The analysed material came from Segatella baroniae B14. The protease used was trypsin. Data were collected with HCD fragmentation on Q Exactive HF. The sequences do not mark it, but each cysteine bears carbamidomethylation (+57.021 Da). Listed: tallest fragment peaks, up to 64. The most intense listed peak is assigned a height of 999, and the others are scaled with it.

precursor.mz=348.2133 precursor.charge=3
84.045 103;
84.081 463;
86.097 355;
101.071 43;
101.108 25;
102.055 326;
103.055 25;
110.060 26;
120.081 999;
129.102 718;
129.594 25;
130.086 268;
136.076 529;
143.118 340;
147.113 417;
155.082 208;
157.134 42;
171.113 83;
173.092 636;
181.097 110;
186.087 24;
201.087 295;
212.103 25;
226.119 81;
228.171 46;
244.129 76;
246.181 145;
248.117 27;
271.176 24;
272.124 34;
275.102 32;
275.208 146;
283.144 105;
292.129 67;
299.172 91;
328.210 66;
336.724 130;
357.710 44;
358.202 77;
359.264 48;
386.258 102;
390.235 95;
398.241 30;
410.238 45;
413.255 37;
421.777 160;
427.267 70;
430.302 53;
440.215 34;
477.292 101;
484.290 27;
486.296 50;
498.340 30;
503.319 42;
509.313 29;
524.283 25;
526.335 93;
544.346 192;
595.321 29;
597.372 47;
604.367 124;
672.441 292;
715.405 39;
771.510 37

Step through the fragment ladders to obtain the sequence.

At charge 3+, a precursor m/z of 348.2133 gives a neutral mass of 1041.618 Da.

y series, C-terminal end first, starting from the mass of water plus a proton (19.018):
y1 147.113: +128.095 = K
y2 246.181: +99.068 = V
y3 359.264: +113.083 = L/I
y4 430.302: +71.038 = A
y5 544.346: +114.044 = N
y6 672.441: +128.095 = K
y7 771.510: +99.069 = V
From the last y ion up to MH+: 271.12 = a gap consistent with D + R

From a start of one proton (1.007), the b ions read from the N-terminal end:
b2 201.087: +200.080 = a gap consistent with A + E
b3 272.124: +71.037 = A

From these steps alone: [200.080 Da]AVKNALVK. Read L as L or I.

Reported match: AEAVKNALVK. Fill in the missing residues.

AE accounts for the 200.080 gap (calc. 200.080).
Whole peptide: calculated 1041.618 Da, measured 1041.618.

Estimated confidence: confident, 99%
Fragment ions: 147.113 = y1+, 246.181 = y2+, 359.264 = y3+, 430.302 = y4+, 544.346 = y5+, 672.441 = y6+, 336.724 = y6++, 771.510 = y7+, 386.258 = y7++, 421.777 = y8++, 486.296 = y9++, 201.087 = b2+, 272.124 = b3+, 129.102 = y1-H2O+, 130.086 = y1-NH3+, 228.171 = y2-H2O+, 328.210 = y6-NH3++, 477.292 = y9-H2O++, 595.321 = b6-H2O+, 173.092 = a2+, 244.129 = a3+, 299.172 = internal NAL, 398.241 = internal NALV, 427.267 = internal KNAL, 84.045 = immonium E-H2O, 84.081 = immonium K-NH3, 86.097 = immonium L/I, 101.108 = immonium K, 102.055 = immonium E